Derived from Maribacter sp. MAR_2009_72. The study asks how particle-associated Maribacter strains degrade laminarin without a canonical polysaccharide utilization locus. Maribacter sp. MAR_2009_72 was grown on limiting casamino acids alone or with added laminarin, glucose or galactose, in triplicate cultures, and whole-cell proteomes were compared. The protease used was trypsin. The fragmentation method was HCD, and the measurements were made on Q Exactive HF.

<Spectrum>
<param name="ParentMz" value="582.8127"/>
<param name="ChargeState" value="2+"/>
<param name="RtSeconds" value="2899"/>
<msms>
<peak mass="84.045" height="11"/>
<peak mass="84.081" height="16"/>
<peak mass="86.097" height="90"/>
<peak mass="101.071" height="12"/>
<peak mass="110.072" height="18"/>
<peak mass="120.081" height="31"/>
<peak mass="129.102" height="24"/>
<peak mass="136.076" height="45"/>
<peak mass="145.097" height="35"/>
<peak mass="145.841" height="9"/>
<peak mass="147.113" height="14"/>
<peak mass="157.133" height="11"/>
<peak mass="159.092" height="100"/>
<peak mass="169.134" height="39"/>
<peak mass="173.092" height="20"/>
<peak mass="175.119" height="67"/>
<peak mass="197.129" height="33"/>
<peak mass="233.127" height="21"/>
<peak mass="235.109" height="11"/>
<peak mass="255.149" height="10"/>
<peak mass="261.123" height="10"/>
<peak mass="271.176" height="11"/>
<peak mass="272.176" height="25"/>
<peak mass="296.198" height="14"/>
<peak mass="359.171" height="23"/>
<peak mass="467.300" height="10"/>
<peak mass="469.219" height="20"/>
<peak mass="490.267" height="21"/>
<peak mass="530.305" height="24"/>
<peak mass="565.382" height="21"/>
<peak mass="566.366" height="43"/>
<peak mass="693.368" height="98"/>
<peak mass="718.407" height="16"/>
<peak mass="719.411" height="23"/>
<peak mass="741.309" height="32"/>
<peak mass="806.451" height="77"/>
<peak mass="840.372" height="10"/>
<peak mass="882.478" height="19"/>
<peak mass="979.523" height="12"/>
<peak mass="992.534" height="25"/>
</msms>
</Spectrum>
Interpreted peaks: 84.045 (immonium Q-NH3), 86.097 (immonium L/I), 101.071 (immonium Q), 136.076 (immonium Y), 145.097 (a2), 159.092 (immonium W), 173.092 (b2), 175.119 (y1), 271.176 (y2-NH3), 359.171 (b3), 530.305 (y4), 693.368 (y5), 806.451 (y6), 992.534 (y7)
Peptide matches: {"TAWLYQNIR": "99%"}
Calculated mass: 1163.6087 Da; Precursor error: +1.8 ppm; Bonds covered: 5 of 8; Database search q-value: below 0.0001; Precursor neutral mass: 1163.611 Da; Residues whose order the peaks leave open: T1-A2, Q6-I8